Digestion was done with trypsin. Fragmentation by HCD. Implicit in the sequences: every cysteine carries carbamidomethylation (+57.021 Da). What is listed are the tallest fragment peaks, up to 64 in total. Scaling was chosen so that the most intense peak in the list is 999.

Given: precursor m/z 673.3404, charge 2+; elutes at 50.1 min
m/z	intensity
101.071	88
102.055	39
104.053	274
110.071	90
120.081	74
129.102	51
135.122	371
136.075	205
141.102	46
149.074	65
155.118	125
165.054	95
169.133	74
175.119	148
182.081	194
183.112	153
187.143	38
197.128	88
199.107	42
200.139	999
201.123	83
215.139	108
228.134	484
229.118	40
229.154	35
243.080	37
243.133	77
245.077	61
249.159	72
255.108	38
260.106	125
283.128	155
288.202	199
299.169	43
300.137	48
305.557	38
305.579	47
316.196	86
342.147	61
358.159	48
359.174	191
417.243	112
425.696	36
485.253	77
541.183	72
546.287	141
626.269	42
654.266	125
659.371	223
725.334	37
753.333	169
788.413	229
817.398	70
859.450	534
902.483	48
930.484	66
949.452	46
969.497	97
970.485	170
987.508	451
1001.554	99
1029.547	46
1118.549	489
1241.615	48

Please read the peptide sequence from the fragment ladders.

In neutral form, the 2+ precursor at m/z 673.3404 has a mass of 1344.666 Da.

The y ions, taken from the C-terminus, build up from water plus a proton (19.018):
y1 175.119: +156.101 = R
y2 288.202: +113.083 = L/I
y3 417.243: +129.041 = E
y4 546.287: +129.044 = E
y5 659.371: +113.084 = L/I
y6 788.413: +129.042 = E
y7 859.450: +71.037 = A
y8 987.508: +128.058 = Q
y9 1118.549: +131.041 = M
Whole peptide (MH+) minus the last y ion: 227.12 = a gap, perhaps A + R, or L/I + N, or Q + V

b ions, from the N-terminus, starting at a proton (1.007):
b2 228.134: +227.127 = a gap, perhaps A + R, or L/I + N, or Q + V
b3 359.174: +131.040 = M

Result: <gap 227.127>MQAELEELR, incomplete where a mass is shown. L is written for L/I.

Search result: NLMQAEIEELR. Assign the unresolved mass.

NL accounts for the 227.127 gap (calc. 227.127).
Whole peptide: calculated 1344.671 Da, measured 1344.666.

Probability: 99%
Peak assignments:
175.119  y(1)
288.202  y(2)
417.243  y(3)
546.287  y(4)
659.371  y(5)
788.413  y(6)
859.450  y(7)
987.508  y(8)
1118.549  y(9)
228.134  b(2)
359.174  b(3)
969.497  y(8)-H2O
970.485  y(8)-NH3
485.253  y(8)-H2O++
342.147  b(3)-NH3
200.139  a(2)
215.139  int(EI-CO)
243.133  int(EI)
260.106  int(MQ)
101.071  imm Q
102.055  imm E
104.053  imm M